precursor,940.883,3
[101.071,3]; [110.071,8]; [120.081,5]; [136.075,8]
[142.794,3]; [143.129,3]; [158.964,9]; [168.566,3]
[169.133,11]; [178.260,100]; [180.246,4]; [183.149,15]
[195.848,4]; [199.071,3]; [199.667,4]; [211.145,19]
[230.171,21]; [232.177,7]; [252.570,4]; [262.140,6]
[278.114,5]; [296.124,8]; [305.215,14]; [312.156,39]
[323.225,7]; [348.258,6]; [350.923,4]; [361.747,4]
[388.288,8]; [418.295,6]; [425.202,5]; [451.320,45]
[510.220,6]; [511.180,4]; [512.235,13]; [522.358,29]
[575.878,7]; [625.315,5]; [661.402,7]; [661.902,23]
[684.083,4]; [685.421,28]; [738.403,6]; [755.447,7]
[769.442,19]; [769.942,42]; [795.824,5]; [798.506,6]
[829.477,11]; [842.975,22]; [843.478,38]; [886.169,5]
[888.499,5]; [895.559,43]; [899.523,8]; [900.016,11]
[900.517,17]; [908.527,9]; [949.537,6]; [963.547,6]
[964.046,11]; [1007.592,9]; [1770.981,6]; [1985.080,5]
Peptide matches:
1. [TMTpro]-GLK[TMTpro]LEGDSEFLQPLYAK[TMTpro]	near certain, 99%
PTMs: a TMTpro tag on the N-terminus, a TMTpro tag on K3 and a TMTpro tag on K17
Elemental formula: C112[13C]21H213N23[15N]6O36
Monoisotopic mass: 2819.6255 Da
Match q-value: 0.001
Source protein: Delta-sarcoglycan (Sgcd, P82347)
Location: 75-91
Protein's organism: Mus musculus
Neutral mass: 2819.627 Da
Order not fixed by the main ion series: G1-D7, S8-E9
Ion assignments: Imm-Q at 101.071, Imm-F at 120.081, Imm-Y at 136.075, whole tag at 305.215, y1 at 451.320, y2 at 522.358, b7++ at 661.402, y3 at 685.421, b9++ at 769.442, y4 at 798.506, b10++ at 842.975, b10++ isotope at 843.478, y5 at 895.559, b11++ at 899.523, b12++ at 963.547, b12++ isotope at 964.046

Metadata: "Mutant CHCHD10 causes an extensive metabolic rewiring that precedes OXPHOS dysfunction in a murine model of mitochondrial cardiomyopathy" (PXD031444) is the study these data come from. Organism(s): Mus musculus. Conditions of this sample: material: heart. Digestion: trypsin. Precursors were fragmented using HCD; instrument: Orbitrap Fusion Lumos.